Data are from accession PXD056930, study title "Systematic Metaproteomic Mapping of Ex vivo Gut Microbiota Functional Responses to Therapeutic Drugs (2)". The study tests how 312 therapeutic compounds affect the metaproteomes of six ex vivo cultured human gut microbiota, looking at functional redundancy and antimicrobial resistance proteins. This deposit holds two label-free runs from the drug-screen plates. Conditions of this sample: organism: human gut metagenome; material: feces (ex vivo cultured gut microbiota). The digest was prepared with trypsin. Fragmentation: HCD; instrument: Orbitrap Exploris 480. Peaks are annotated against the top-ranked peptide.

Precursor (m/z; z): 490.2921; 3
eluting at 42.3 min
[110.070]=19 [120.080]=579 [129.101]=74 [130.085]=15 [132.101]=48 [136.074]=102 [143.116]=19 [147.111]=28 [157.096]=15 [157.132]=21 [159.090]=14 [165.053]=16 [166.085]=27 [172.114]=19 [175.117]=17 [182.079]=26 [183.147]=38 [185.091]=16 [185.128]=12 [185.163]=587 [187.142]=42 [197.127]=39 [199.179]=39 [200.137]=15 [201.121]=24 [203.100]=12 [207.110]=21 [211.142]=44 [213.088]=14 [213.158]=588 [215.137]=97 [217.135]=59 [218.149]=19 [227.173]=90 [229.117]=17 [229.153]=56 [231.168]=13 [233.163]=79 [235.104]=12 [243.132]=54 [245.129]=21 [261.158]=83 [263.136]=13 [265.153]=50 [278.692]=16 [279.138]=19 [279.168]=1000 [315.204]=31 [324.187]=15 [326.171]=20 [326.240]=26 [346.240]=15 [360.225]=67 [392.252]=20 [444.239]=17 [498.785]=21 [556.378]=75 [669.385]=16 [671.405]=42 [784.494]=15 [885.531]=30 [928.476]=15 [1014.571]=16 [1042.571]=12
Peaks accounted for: 147.111: y(1) +K; 218.149: y(2) +A; 346.240: y(3) +K; 556.378: y(5) +PL; 278.692: y(5)++; 671.405: y(6) +D; 784.494: y(7) +I; 885.531: y(8) +T; 1014.571: y(9) +E; 243.132: b(2) +EL; 129.101: y(1)-H2O; 130.085: y(1)-NH3; 200.137: y(2)-H2O; 201.121: y(2)-NH3; 498.785: y(9)-H2O++; 324.187: b(3)-H2O; 215.137: a(2)
Peptide call: ELVLETIDPLKAK (confidence 90%)
Molecular formula: C67H117N15O21
Monoisotopic mass: 1467.8548 Da
Precursor error: -0.3 ppm
Bond coverage: 9 of 12
Observed mass: 1467.854 Da
Order taken from the database: E1-L2, V3-L4, P9-L10